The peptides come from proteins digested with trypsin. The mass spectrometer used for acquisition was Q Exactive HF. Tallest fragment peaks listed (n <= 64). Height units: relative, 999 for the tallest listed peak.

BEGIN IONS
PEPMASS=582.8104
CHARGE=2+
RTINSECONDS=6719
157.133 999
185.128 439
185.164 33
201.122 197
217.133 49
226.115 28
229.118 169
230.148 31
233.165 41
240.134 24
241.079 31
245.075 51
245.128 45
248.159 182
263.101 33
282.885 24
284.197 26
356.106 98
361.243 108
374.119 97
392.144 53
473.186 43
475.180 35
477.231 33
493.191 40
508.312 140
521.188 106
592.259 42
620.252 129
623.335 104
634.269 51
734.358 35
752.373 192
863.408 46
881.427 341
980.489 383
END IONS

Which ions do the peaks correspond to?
{"a2": 157.133, "b2": 185.128, "int VE-CO": 201.122, "int VE": 229.118, "y2-H2O": 230.148, "int ED": 245.075, "y2": 248.159, "int DF": 263.101, "b3": 284.197, "int EED-H2O": 356.106, "y3": 361.243, "int EED": 374.119, "int EDF": 392.144, "int VEED": 473.186, "int DFIT": 477.231, "y4": 508.312, "int EEDF": 521.188, "y5": 623.335, "y6": 752.373, "y7-H2O": 863.408, "y7": 881.427, "y8": 980.489}

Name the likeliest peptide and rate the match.
ALVEEDFITK (99%)

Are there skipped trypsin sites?
None.